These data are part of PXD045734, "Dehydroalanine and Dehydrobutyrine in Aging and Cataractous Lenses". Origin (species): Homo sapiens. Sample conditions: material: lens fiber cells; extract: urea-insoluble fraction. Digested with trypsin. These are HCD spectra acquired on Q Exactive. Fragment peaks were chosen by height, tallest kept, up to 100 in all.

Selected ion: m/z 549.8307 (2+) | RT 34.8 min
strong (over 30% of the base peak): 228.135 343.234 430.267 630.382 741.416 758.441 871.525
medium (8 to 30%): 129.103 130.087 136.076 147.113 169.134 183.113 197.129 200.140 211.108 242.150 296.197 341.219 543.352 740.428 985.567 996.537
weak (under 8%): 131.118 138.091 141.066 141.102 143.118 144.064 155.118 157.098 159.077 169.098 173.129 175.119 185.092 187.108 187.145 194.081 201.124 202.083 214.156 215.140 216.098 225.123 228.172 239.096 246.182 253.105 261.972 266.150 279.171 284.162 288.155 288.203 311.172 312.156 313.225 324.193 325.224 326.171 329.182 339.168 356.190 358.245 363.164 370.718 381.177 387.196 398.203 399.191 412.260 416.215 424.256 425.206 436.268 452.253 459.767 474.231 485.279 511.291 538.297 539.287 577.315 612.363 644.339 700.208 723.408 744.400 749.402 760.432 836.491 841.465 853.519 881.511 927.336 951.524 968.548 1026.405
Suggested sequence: LNIQSLSPVK (confidence 99%)
Mass error: +2.2 ppm | Matched intensity: 80% | Bond coverage: 9 of 9 | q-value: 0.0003 | Protein match: Periaxin (PRX, Q9BXM0) | Protein's organism: Homo sapiens
Fragment matches: y1 147.113, y2 246.182, y3 343.234, y4 430.267, y5 543.352, y6 630.382, y7 758.441, y8 871.525, y8^2 436.268, y9 985.567, b2 228.135, b3 341.219, y1-18 129.103, y1-17 130.087, y2-18 228.172, y3-18 325.224, y4-18 412.260, y7-18 740.428, y7-17 741.416, y7-18^2 370.718, y8-18 853.519, y9-17 968.548, b2-17 211.108, b3-17 324.193, b4-17 452.253, b5-18 538.297, b5-17 539.287, a2 200.140, a3 313.225, int(SP-28) 157.098, int(PV-28) 169.134, int(SL-28) 173.129, int(SL-18) 183.113, int(SP) 185.092, int(PV) 197.129, int(SL) 201.124, int(IQ-28) 214.156, int(QS) 216.098, int(IQ) 242.150, int(SPV-18) 266.150, int(SPV) 284.162, int(SLS) 288.155, int(IQS-18) 311.172, int(IQS) 329.182, int(QSLS) 416.215